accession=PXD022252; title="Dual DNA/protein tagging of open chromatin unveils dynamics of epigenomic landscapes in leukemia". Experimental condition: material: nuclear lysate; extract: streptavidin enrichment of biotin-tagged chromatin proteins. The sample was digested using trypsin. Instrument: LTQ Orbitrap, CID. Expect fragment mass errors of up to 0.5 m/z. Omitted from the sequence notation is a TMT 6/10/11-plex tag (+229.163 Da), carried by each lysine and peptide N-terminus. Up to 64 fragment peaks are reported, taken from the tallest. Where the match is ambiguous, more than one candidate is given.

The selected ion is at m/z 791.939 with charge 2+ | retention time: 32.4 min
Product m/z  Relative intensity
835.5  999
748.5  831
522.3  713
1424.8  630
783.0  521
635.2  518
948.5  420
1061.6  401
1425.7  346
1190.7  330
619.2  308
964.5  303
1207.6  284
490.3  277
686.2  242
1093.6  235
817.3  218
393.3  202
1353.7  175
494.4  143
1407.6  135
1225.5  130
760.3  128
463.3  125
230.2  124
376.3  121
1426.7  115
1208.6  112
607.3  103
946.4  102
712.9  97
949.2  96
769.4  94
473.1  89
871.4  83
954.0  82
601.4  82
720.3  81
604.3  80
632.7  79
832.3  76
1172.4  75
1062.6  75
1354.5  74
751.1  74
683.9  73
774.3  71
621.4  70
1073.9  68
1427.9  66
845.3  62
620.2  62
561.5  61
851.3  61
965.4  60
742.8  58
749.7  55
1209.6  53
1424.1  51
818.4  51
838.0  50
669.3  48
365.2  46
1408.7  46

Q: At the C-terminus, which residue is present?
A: That is lysine (K).

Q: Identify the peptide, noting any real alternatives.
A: YELLSEENK (0.99)

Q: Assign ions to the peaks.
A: 376.3 y1, 490.3 y2, 619.2 y3, 948.5 y6, 1061.6 y7, 1190.7 y8, 393.3 b1, 522.3 b2, 635.2 b3, 964.5 b6, 1093.6 b7, 1207.6 b8, 473.1 y2-NH3, 601.4 y3-H2O, 946.4 b6-H2O, 365.2 a1, 494.4 a2, 607.3 a3, 748.5 y4 or b4, 817.3 b5-H2O or y5-H2O, 835.5 y5 or b5, 783.0 prec-H2O 2+, 620.2 y3 isotope, 965.4 b6 isotope, 1062.6 y7 isotope, 1208.6 b8 isotope

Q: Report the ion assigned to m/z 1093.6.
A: Identity of m/z 1093.6: b7 - the first 7 residues (YELLSEE), charge 1+.

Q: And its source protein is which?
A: Bromodomain adjacent to zinc finger domain protein 1A (BAZ1A, Q9NRL2), residues 1015 to 1023.

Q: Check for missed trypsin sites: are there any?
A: No missed sites.

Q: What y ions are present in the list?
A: y1, y2, y3, y6, y7 and y8.